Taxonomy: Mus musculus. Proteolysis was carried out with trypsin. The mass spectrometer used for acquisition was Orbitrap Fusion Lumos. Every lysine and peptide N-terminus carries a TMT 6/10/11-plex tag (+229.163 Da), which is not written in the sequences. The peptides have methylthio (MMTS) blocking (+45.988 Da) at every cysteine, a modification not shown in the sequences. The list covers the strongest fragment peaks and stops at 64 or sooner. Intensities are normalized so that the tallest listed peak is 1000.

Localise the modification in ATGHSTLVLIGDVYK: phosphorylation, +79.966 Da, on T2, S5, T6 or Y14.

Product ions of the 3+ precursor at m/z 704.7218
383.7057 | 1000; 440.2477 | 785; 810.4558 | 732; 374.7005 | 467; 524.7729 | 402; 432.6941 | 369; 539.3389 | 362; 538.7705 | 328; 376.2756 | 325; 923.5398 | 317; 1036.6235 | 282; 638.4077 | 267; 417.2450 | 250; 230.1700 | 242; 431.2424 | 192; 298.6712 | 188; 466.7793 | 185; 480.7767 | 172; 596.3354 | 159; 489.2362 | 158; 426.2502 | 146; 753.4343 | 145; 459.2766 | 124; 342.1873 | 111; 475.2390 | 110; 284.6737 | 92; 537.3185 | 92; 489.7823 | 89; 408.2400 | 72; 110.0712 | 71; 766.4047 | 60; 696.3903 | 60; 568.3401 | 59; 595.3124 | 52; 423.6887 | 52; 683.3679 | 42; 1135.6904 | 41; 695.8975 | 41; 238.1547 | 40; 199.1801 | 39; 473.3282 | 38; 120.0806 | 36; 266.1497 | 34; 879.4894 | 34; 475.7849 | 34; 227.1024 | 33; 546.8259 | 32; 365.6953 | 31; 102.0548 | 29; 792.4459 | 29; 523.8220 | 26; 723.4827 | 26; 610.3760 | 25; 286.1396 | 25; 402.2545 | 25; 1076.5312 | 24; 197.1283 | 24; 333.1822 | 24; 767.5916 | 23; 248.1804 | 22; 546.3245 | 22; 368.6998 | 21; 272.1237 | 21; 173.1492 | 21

Ion evidence (b5++ at 342.1873 and b5 at 683.3679) fits T6, not S5. b4++ at 298.6712, b3 at 459.2766 and b4 at 596.3354 can be matched with the modification on T6, but not with it on T2. Looking at b6++ at 432.6941, y2 at 539.3389 and y5 at 810.4558, the match is with T6, not with Y14. Site = T6; peptide = ATGHST(+79.97)LVLIGDVYK.

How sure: 0.95
Interpreted peaks:
383.7057 → b6-H3PO4++
440.2477 → b7-H3PO4++
810.4558 → y5
432.6941 → b6++
539.3389 → y2
538.7705 → b8++
376.2756 → y1
923.5398 → y6
1036.6235 → y7
638.4077 → y3
230.1700 → tag ion
298.6712 → b4++
596.3354 → b4
489.2362 → b7++
753.4343 → y4
459.2766 → b3
342.1873 → b5++
489.7823 → b8-H3PO4++
110.0712 → H immonium
766.4047 → b6-H3PO4
568.3401 → a4
595.3124 → b9++
423.6887 → b6-H2O++
683.3679 → b5
1135.6904 → y8
879.4894 → b7-H3PO4
792.4459 → y5-H2O
286.1396 → int(IGD)
402.2545 → b2
1076.5312 → b8
333.1822 → b5-H2O++
546.3245 → b9-H3PO4++
272.1237 → int(GDV)